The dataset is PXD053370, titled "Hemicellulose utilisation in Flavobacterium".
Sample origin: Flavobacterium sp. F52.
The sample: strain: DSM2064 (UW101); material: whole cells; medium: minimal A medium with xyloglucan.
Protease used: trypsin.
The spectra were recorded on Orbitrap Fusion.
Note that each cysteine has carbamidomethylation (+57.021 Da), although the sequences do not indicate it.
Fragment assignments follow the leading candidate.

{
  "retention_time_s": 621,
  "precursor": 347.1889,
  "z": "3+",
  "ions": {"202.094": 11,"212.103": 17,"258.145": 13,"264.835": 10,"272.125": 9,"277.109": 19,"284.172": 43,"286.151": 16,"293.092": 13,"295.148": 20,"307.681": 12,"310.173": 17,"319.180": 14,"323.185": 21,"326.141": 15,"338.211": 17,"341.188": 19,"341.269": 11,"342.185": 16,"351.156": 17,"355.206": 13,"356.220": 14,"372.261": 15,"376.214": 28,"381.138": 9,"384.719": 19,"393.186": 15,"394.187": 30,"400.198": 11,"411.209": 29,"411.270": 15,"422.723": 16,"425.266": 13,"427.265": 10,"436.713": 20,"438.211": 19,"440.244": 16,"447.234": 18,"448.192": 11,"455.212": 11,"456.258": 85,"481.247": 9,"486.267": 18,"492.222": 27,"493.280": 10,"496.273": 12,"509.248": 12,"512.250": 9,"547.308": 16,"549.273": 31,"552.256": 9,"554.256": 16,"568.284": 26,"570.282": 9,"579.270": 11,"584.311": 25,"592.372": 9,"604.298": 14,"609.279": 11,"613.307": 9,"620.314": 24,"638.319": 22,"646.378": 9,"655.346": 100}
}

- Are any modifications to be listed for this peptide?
  No reportable modification.

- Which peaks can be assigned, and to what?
  272.125 b3
284.172 y2
319.180 y6-H2O++
341.188 precursor-H2O+++
355.206 y3
376.214 y7-NH3++
384.719 y7++
438.211 int(QTAH)
440.244 y8-H2O++
447.234 b9++
456.258 y4
584.311 b6
638.319 y6-NH3
655.346 y6

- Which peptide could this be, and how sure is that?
  AAEIAQTAHK
Reliability: 0.99